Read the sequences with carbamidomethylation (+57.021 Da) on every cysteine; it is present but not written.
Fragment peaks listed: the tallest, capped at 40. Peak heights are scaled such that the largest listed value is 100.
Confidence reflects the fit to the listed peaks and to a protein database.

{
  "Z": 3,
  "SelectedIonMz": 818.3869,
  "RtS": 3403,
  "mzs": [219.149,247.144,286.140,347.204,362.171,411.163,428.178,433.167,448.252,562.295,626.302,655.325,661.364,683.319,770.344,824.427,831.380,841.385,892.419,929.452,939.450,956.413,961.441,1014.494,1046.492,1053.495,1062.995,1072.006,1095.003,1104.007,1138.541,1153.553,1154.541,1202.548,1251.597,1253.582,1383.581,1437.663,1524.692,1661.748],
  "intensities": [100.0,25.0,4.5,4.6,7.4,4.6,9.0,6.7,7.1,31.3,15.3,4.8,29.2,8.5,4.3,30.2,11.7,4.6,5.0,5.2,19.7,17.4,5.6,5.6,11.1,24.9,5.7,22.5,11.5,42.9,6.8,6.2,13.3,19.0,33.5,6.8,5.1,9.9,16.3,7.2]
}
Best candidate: FVDGLM[+15.9949]IHSGEPTNDYVNTATR
Posterior probability: 0.99
Competing matches: -
PTMs: oxidation on M6
Precursor mass error: +2.4 ppm
Explained intensity: 87%
Backbone bonds with an ion: 15 of 21
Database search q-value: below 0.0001
From protein: 40S ribosomal protein S3 (100114225, A0A7M7GAL4)
Organism: Nasonia vitripennis
Fragment matches: 219.149 = a2; 247.144 = b2; 286.140 = DGL internal; 347.204 = y3; 362.171 = b3; 411.163 = HSGE internal; 428.178 = PTND internal; 448.252 = y4; 562.295 = y5; 626.302 = y11(2+); 661.364 = y6; 824.427 = y7; 831.380 = y15(2+); 929.452 = b8; 939.450 = y8; 961.441 = y17(2+); 1014.494 = y19-CH4SO(2+); 1046.492 = y19(2+); 1053.495 = y9; 1072.006 = y20-CH4SO(2+); 1095.003 = y20-H2O(2+); 1104.007 = y20(2+); 1154.541 = y10; 1202.548 = b11; 1251.597 = y11; 1437.663 = y13; 1524.692 = y14; 1661.748 = y15

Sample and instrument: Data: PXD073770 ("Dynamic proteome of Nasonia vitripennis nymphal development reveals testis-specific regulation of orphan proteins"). Organism: Nasonia vitripennis. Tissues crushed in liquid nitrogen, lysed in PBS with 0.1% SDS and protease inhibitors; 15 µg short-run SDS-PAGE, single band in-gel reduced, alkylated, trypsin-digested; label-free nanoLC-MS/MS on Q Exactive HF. Peptides were produced with trypsin as the protease. The measurements were made on Q Exactive HF.